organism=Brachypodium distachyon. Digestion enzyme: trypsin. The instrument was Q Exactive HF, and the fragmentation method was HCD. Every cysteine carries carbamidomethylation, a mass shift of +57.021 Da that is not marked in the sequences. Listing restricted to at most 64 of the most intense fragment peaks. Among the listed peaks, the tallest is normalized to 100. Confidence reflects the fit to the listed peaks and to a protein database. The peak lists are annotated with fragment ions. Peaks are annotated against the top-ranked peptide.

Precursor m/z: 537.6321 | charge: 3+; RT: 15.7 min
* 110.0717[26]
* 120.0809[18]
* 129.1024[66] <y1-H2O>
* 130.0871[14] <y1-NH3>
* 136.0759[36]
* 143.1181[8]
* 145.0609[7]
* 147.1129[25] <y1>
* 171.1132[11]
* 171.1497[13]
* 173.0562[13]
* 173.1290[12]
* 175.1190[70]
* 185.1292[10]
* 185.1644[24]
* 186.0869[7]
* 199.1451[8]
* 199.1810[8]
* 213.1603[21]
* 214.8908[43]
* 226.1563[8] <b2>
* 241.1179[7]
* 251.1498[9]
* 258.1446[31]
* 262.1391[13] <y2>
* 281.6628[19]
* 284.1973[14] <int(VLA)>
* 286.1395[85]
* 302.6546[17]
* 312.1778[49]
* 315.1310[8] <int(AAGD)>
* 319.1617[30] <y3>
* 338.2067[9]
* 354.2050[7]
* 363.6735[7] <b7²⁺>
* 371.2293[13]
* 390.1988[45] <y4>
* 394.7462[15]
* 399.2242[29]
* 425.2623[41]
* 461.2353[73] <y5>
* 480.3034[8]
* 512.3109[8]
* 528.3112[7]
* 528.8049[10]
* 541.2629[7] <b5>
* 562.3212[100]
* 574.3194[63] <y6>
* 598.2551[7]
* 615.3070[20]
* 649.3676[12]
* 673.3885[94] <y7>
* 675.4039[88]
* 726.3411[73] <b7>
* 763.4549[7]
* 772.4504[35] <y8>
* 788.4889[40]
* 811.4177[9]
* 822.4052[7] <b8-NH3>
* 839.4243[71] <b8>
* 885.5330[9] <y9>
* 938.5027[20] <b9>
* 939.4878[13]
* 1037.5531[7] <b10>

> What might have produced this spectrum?
1. KPAEDGQLVVLAAGDK (99%)